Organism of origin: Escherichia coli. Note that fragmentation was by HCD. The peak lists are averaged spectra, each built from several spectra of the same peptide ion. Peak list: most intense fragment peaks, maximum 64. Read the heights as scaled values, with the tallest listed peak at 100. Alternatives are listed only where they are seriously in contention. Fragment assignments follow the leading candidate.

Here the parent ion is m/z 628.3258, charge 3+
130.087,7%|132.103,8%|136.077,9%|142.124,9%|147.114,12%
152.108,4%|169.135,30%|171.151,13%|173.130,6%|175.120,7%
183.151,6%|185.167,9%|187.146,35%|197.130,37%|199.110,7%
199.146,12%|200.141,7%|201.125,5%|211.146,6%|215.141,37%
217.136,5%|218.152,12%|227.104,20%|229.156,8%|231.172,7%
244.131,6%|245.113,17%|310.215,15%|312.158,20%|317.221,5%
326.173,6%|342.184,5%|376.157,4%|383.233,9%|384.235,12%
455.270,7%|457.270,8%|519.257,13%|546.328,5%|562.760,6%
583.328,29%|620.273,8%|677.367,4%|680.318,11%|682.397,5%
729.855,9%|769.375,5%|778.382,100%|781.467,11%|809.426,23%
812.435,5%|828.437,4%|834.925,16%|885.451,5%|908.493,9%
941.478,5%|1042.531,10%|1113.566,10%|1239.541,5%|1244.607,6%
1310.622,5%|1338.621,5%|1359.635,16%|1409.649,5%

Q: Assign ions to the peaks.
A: 130.087: y1-NH3+ | 147.114: y1+ | 183.151: internal IP-CO | 187.146: a2+ | 197.130: b2-H2O+ | 200.141: y2-H2O+ | 201.125: y2-NH3+ | 211.146: internal IP | 215.141: b2+ | 218.152: y2+ | 310.215: b3-H2O+ | 312.158: internal PVD | 317.221: y3+ | 519.257: y14+++ | 546.328: y5+ | 677.367: y6+ | 680.318: y12++ | 729.855: y13++ | 769.375: y14-H2O++ | 778.382: y14++ | 834.925: y15++ | 885.451: y16++ | 941.478: y8+ | 1042.531: y9+ | 1113.566: y10+ | 1244.607: y11+ | 1359.635: y12+

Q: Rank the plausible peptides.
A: LTIPVDMATELMTQVAK with a sodium ion in place of a proton (+21.982 Da); the site is not settled [99%]